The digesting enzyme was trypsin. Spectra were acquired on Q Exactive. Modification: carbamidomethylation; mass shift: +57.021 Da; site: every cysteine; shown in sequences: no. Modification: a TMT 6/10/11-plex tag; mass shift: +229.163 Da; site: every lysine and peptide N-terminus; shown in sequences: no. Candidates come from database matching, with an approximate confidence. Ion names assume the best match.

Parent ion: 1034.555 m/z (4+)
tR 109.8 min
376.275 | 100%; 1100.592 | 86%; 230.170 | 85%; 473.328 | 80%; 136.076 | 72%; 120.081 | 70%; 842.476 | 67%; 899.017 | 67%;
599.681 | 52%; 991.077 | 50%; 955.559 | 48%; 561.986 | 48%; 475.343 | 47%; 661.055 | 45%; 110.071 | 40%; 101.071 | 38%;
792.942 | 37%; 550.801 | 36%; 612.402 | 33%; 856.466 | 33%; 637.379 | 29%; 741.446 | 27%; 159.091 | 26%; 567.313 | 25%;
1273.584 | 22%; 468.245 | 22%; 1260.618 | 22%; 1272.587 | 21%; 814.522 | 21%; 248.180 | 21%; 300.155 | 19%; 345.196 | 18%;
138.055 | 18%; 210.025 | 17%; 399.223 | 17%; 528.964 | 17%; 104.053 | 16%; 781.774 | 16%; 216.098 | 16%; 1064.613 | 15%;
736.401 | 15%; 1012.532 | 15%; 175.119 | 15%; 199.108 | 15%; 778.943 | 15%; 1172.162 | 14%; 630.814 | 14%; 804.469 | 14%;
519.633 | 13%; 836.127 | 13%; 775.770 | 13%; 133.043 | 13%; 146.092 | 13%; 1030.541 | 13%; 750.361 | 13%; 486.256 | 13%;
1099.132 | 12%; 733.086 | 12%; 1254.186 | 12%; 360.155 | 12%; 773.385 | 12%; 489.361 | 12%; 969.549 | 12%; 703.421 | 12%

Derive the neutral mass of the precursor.
The neutral mass is 4134.191 Da, from (m/z − 1.00728) × 4.

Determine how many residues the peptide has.
The peptide is 29 residues long.

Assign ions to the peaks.
mz,ion
101.071,immonium Q
110.071,immonium H
120.081,immonium F
133.043,immonium C(cam)
136.076,immonium Y
216.098,internal-SQ
230.170,whole tag
300.155,internal-LGE
345.196,b1
360.155,internal-PFD
376.275,y1
475.343,y2
528.964,b10+++
550.801,y7++
561.986,b11+++
599.681,b12+++
612.402,y3
630.814,y8++
637.379,b13+++
661.055,b14+++
736.401,b9++
741.446,y4
750.361,y10-NH3++
773.385,b5
781.774,b17+++
792.942,b10++
836.127,b18+++
842.476,b11++
856.466,y5
899.017,b12++
955.559,b13++
991.077,b14++
1012.532,b22+++
1064.613,b15++
1099.132,b16-H2O++
1100.592,y7
1172.162,b17++
1260.618,y8

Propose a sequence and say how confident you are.
DLGEEHFKGLVLIAFSQYLQQCPFDEHVK (very strong, 99%)

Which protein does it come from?
Albumin (ALB, P02769), residues 37 to 65.

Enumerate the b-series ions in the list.
b1, b5, b9, b10, b11, b12, b13, b14, b15, b17, b18 and b22.